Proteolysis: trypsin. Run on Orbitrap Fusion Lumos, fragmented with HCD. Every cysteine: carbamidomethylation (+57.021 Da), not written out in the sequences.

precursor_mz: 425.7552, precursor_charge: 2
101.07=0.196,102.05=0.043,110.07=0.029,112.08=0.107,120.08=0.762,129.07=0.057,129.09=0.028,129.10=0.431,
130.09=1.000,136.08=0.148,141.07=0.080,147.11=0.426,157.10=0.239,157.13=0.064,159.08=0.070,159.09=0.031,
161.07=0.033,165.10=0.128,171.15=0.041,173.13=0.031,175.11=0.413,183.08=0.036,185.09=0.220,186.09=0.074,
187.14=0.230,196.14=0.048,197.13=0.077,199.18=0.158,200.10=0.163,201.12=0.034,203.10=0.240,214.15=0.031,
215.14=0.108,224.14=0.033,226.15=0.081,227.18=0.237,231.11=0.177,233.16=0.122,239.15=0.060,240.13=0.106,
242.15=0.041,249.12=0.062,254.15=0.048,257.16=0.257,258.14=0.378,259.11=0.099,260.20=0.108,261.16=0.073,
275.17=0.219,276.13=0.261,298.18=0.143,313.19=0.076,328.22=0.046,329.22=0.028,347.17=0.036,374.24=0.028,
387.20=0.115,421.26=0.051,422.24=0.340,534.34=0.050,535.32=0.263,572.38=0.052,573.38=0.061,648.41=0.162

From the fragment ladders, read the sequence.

For precursor m/z 425.7552 and charge 2+: neutral mass 849.496 Da.

Start at 19.018 (water plus a proton) and follow the y series from the C-terminus:
y1 147.11: +128.09 = K
y2 275.17: +128.06 = Q
y3 422.24: +147.07 = F
y4 535.32: +113.08 = L/I
y5 648.41: +113.09 = L/I
What is left from the last y ion to MH+: 202.09 = a gap that may be A + M, or T + T (this step gives no order)

Result: {202.09}LLFQK, incomplete where a mass is shown. L is written for L/I.

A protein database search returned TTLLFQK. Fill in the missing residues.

- TT: calculated 202.095, observed 202.09
Whole peptide: calculated 849.496 Da, measured 849.496.

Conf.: 99%
Assigned peaks: imm. Q at 101.07 | imm. F at 120.08 | y1-H2O at 129.10 | y1-NH3 at 130.09 | y1 at 147.11 | a2 at 175.11 | b2-H2O at 185.09 | int TL-CO at 187.14 | int TL-H2O at 197.13 | int LL-CO at 199.18 | b2 at 203.10 | int TL at 215.14 | int LL at 227.18 | int LF-CO at 233.16 | y2-H2O at 257.16 | y2-NH3 at 258.14 | int LF at 261.16 | y2 at 275.17 | int FQ at 276.13 | b3-H2O at 298.18 | int TLL at 328.22 | int LLF at 374.24 | y3 at 422.24 | y4 at 535.32 | y5 at 648.41